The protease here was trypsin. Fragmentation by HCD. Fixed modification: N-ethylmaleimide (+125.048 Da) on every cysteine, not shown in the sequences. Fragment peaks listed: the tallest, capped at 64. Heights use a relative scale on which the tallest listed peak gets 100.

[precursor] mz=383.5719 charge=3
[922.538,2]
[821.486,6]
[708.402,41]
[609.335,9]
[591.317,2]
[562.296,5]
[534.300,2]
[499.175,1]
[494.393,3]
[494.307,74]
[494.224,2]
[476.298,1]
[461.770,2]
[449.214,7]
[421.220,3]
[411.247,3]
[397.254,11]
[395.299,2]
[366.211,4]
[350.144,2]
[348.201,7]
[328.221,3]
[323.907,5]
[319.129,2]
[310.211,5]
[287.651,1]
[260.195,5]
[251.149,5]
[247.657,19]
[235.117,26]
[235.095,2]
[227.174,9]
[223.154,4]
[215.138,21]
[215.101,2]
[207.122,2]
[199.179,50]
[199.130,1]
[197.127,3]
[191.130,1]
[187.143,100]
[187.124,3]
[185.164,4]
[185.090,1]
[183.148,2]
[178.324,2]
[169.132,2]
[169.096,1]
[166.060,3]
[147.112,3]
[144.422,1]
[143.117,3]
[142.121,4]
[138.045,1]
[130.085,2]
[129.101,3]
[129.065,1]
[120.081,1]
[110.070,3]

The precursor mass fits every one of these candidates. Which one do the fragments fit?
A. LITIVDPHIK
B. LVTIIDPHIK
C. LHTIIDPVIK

Candidate A.

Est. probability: 0.99
Fragment annotation:
147.112,y1 +K
260.195,y2 +I
397.254,y3 +H
199.130,y3^2
494.307,y4 +P
247.657,y4^2
609.335,y5 +D
708.402,y6 +V
821.486,y7 +I
411.247,y7^2
922.538,y8 +T
461.770,y8^2
227.174,b2 +LI
328.221,b3 +T
129.101,y1-18
130.085,y1-17
476.298,y4-18
591.317,y5-18
310.211,b3-18
199.179,a2
187.143,int(IT-28)
197.127,int(IT-18)
207.122,int(PH-28)
215.101,int(VD)
215.138,int(IT)
223.154,int(HI-28)
235.117,int(PH)
251.149,int(HI)
348.201,int(PHI)
350.144,int(DPH)
449.214,int(VDPH)
110.070,H immonium